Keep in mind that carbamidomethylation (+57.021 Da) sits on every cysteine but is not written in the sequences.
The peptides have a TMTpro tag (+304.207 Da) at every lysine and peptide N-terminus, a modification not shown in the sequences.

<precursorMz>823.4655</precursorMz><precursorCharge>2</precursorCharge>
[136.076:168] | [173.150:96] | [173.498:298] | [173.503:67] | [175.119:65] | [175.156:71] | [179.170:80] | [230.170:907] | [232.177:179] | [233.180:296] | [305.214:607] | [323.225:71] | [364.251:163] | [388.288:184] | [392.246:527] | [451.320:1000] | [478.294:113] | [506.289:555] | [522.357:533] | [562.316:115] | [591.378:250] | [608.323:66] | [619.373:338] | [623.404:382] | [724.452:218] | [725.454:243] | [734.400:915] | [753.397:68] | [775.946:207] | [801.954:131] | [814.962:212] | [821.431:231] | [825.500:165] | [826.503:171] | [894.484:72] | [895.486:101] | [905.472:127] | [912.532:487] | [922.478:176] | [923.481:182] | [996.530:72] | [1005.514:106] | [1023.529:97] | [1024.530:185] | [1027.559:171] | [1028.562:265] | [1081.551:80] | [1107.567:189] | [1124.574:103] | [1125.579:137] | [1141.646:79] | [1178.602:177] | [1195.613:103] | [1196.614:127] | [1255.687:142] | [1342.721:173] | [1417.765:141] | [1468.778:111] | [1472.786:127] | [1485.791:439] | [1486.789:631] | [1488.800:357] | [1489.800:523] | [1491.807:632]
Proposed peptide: SNLDSTTTAK
Posterior probability: 99%
Could also be: n/a
Chemical formula: C57[13C]14H122N14[15N]4O25
Calculated mass: 1644.9180 Da
Mass error: -0.9 ppm
Backbone bonds with an ion: 9 of 9
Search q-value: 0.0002
Source protein: Transmembrane protein 271 (Tmem271, A0ABK0M7N6)
Precursor neutral mass: 1644.916 Da
Order taken from the database: none
Annotation:
305.214 → intact tag
364.251 → a1
392.246 → b1
451.320 → y1
478.294 → a2
506.289 → b2
522.357 → y2
562.316 → y8-NH3++
591.378 → a3
619.373 → b3
623.404 → y3
724.452 → y4
734.400 → b4
821.431 → b5
825.500 → y5
826.503 → y5 iso1
894.484 → a6
912.532 → y6
922.478 → b6
923.481 → b6 iso1
1005.514 → b7-H2O
1023.529 → b7
1027.559 → y7
1124.574 → b8
1125.579 → b8 iso1
1195.613 → b9
1196.614 → b9 iso1

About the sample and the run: Species of origin: Rattus norvegicus. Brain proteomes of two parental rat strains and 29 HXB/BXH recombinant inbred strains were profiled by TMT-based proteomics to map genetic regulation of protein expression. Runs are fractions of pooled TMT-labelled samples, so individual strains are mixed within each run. Sample conditions: material: whole brain. Enzyme: trypsin. Data were collected with HCD fragmentation on Orbitrap Fusion.